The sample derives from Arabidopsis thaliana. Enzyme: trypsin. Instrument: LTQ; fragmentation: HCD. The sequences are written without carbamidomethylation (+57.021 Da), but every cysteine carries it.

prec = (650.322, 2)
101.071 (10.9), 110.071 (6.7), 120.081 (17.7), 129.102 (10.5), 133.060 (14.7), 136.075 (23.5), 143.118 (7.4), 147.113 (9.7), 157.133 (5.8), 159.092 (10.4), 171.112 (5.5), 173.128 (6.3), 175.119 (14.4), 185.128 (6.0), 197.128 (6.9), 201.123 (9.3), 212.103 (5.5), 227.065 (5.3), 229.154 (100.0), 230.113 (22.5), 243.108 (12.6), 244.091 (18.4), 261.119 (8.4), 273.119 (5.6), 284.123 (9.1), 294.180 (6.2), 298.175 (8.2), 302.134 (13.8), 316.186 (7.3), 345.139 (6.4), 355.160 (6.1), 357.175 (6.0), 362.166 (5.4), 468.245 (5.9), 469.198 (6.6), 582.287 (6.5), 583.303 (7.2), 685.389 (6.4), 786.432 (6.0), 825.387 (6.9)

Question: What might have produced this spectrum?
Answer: NPQELWGLTQN [very strong]

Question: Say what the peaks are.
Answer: 101.071 -> immonium Q, 133.060 -> y1, 159.092 -> immonium W, 212.103 -> b2, 243.108 -> y2-H2O, 244.091 -> y2-NH3, 261.119 -> y2, 345.139 -> y3-NH3, 362.166 -> y3, 582.287 -> b5, 825.387 -> b7

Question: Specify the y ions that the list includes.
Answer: y1, y2 and y3.

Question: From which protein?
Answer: SUMO-activating enzyme subunit 2 (SAE2, Q9SJT1), residues 302 to 312 (not unique: other genes encoding it, 4).

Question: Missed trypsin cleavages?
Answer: Zero missed sites.